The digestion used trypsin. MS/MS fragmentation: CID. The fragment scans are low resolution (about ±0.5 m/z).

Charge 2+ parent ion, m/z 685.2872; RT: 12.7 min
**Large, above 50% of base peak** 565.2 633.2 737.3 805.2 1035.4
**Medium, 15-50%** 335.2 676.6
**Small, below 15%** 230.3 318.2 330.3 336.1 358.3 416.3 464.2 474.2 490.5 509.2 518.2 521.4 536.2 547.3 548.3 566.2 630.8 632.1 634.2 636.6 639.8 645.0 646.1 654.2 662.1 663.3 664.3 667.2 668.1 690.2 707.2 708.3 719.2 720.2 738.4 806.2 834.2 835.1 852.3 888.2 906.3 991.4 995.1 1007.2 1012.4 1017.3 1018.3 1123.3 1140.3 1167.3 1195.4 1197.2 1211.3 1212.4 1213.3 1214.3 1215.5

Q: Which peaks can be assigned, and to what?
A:
335.2 → y(2)
565.2 → y(4)
737.3 → y(6)
852.3 → y(7)
1012.4 → y(8)
358.3 → b(1)
518.2 → b(2)
633.2 → b(3)
805.2 → b(5)
906.3 → b(6)
1035.4 → b(7)
1195.4 → b(8)
318.2 → y(2)-NH3
662.1 → y(5)-H2O
663.3 → y(5)-NH3
1017.3 → b(7)-H2O
330.3 → a(1)
676.6 → parent-H2O^2
566.2 → y(4) isotope
634.2 → b(3) isotope
664.3 → y(5)-NH3 isotope
738.4 → y(6) isotope
806.2 → b(5) isotope

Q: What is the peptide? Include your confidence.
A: [TMT6plex]-QC[Carbamidomethyl]DGDTEC[Carbamidomethyl]R
Posterior probability: 99%
Other possibilities: none close

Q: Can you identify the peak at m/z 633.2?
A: m/z 633.2, ion b(3), the first 3 residues (QCD), charge 1+.

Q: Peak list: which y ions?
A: y2, y4, y6, y7 and y8.